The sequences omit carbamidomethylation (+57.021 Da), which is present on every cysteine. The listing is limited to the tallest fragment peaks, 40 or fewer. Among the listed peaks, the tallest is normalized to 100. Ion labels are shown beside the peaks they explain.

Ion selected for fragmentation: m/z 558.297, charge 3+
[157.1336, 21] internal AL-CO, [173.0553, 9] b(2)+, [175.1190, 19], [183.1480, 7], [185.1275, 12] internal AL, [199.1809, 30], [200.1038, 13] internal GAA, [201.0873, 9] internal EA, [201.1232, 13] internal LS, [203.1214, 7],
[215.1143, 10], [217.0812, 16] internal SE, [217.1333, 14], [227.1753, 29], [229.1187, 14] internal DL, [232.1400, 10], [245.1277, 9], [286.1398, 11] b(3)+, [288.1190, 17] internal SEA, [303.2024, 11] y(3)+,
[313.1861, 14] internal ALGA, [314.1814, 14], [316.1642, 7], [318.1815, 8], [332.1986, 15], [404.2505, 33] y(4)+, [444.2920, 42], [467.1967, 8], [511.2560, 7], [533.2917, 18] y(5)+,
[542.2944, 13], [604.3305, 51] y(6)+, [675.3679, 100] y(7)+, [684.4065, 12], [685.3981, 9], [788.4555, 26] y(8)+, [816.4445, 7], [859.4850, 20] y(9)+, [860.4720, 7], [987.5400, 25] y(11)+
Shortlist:
1) GDLSEALGAAIAAETGVK, 99%
Mods: none | Calculated mass: 1671.8679 Da | Matched intensity: 60% | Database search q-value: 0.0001 | Taxon: Cupriavidus metallidurans | Stretches of unproven order: G1-D2, S4-L7, G8-A9, G16-K18

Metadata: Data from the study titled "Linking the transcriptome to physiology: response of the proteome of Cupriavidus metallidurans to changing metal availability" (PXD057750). Species: Cupriavidus metallidurans CH34. Experimental condition: medium: Tris-buffered mineral salt medium with sodium gluconate. The peptides come from proteins digested with trypsin. Run on Orbitrap Exploris 480, fragmented with HCD.